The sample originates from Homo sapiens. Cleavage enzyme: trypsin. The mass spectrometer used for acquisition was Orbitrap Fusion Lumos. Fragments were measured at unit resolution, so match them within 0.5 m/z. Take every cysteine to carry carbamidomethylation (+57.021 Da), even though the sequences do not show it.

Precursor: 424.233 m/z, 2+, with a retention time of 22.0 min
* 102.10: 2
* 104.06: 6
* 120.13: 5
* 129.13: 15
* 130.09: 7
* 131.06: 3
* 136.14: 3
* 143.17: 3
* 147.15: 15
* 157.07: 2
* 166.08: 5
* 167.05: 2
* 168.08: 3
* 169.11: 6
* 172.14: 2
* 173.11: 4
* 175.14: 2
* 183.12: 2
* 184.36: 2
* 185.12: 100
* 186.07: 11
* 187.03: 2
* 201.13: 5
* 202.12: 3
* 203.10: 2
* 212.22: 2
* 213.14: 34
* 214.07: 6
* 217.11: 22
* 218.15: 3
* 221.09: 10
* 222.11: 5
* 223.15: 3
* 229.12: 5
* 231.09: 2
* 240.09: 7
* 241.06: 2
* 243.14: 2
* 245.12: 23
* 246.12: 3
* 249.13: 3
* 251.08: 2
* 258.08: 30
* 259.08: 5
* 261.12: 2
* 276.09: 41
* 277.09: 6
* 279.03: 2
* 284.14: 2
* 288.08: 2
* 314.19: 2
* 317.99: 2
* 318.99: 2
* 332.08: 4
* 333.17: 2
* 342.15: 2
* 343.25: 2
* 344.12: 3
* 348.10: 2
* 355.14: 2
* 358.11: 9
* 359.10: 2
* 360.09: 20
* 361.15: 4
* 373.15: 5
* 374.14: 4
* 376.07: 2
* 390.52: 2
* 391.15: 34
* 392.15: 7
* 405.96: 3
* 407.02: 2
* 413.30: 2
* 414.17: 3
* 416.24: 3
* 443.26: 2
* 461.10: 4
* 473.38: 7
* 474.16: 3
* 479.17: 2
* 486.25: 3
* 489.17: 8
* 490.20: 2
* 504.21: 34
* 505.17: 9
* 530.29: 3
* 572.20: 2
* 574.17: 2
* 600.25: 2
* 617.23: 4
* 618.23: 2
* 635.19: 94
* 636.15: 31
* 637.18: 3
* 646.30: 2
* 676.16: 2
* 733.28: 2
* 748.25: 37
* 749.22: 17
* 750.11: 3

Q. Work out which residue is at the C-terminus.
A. That is lysine (K).

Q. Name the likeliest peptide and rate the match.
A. VLMLDEK (prob. 99%)

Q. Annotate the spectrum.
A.
147.15	y1
276.09	y2
391.15	y3
504.21	y4
635.19	y5
748.25	y6
213.14	b2
344.12	b3
572.20	b5
129.13	y1-H2O
258.08	y2-H2O
373.15	y3-H2O
486.25	y4-H2O
617.23	y5-H2O
185.12	a2
104.06	imm M
392.15	y3 isotope
505.17	y4 isotope
636.15	y5 isotope
749.22	y6 isotope

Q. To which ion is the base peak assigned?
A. The signal at m/z 185.12 is annotated a2: the first 2 residues (VL), charge 1+, minus CO.